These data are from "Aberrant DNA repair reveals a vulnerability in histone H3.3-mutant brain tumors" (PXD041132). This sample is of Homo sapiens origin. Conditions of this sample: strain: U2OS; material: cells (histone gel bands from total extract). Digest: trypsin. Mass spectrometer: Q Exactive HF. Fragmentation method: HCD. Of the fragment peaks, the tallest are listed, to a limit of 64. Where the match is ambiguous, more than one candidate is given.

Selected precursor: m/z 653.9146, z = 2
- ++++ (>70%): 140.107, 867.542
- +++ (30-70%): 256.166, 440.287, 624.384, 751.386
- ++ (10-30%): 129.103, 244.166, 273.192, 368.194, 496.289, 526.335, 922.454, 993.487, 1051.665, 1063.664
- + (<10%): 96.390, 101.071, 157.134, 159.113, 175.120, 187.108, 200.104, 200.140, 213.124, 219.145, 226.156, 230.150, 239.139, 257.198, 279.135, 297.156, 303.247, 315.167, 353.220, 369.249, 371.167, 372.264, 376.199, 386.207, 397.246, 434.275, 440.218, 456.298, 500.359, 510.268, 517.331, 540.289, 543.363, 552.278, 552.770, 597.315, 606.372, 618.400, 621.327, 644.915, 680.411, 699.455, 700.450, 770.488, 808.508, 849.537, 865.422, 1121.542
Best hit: AK[Propionyl]K[Propionyl]PAGAAKKPK
Confidence: 90%
PTMs: propionylation on K2 and propionylation on K3; Elemental formula: C60H107N17O15; Calculated monoisotopic mass: 1305.8133 Da; Error: +1.1 ppm; Explained intensity: 53%; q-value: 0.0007; Protein match: Histone H1.4 (H1-4, P10412); Position in protein: 128-139; Taxon: Homo sapiens; Measured neutral mass: 1305.815 Da; Residues whose order the peaks leave open: G6-A8, P11-K12
Explained peaks: y1-H2O (129.103), internal AGA (200.104), internal AK (200.140), y2-H2O (226.156), b2-NH3 (239.139), y2 (244.166), b2 (256.166), internal KK (257.198), internal PAGA (297.156), internal K[Propionyl]PA (353.220), internal PAGAA (368.194), internal K[Propionyl]K[Propionyl] (369.249), y3 (372.264), y9(2+) (434.275), b3 (440.287), internal PAGAAK (496.289), y4 (500.359), y10(2+) (526.335), y11(2+) (618.400), p-H2O(2+) (644.915), y7 (699.455), y8 (770.488), y9 (867.542), y10 (1051.665), b10 (1063.664)